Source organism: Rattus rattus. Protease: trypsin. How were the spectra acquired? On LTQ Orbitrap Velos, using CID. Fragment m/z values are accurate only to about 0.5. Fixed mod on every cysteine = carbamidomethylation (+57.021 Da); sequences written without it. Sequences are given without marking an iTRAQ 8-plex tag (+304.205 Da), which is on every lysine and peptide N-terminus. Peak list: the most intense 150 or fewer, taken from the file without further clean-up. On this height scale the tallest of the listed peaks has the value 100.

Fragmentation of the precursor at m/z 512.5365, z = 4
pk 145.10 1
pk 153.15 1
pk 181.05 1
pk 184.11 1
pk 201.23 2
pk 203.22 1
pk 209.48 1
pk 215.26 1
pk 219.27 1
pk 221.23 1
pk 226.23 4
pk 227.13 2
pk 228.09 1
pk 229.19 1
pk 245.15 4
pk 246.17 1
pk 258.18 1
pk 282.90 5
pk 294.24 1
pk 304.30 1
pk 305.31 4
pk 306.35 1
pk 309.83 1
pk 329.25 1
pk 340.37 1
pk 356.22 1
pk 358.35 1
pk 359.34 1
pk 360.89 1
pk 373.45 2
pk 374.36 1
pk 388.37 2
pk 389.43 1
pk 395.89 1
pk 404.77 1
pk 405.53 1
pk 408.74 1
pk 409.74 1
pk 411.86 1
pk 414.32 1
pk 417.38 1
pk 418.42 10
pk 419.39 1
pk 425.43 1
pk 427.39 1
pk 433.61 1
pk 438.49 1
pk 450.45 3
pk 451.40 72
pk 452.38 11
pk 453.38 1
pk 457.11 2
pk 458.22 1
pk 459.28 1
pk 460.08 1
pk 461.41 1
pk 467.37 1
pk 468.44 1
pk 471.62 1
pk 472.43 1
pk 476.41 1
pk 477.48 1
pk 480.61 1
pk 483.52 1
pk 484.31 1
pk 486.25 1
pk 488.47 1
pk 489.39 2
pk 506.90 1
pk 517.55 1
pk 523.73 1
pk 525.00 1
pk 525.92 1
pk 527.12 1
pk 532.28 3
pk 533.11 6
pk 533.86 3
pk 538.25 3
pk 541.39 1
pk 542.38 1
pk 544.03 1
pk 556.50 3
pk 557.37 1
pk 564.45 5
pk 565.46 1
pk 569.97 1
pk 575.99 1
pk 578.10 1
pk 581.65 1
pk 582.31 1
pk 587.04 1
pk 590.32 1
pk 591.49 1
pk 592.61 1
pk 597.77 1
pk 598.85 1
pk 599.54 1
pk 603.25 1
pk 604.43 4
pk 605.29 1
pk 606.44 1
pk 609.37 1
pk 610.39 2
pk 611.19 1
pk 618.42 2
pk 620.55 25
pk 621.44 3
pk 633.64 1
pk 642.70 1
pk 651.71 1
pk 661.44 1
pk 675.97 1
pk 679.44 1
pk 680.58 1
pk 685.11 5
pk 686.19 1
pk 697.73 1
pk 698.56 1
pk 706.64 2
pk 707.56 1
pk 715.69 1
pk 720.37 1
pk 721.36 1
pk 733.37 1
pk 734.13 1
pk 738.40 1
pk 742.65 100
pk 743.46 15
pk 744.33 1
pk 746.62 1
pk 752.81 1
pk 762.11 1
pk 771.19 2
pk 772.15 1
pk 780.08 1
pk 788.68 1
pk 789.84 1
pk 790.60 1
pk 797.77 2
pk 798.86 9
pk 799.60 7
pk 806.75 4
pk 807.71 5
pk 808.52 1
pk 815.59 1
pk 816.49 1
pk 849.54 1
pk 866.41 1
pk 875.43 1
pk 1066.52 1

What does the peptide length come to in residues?
12 residues long.

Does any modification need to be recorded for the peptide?
No, none to report.

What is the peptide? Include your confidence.
  IAEQEHVQEDLK - near certain, 99%

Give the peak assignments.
{"451.40": "y1 +K", "226.23": "y1(2+)", "564.45": "y2 +L", "282.90": "y2(2+)", "418.42": "b1 +I", "489.39": "b2 +A", "556.50": "b7(2+)", "620.55": "b8(2+) +Q", "685.11": "b9(2+) +E", "742.65": "b10(2+) +D", "798.86": "b11(2+) +L", "419.39": "b1+i", "452.38": "y1+i", "565.46": "y2+i"}

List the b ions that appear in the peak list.
b1, b2, b7, b8, b9, b10 and b11.

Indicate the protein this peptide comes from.
Microtubule-actin cross-linking factor 1 (Macf1, D3ZHV2, Rattus norvegicus), residues 1091 to 1102.

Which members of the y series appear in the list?
y1 and y2.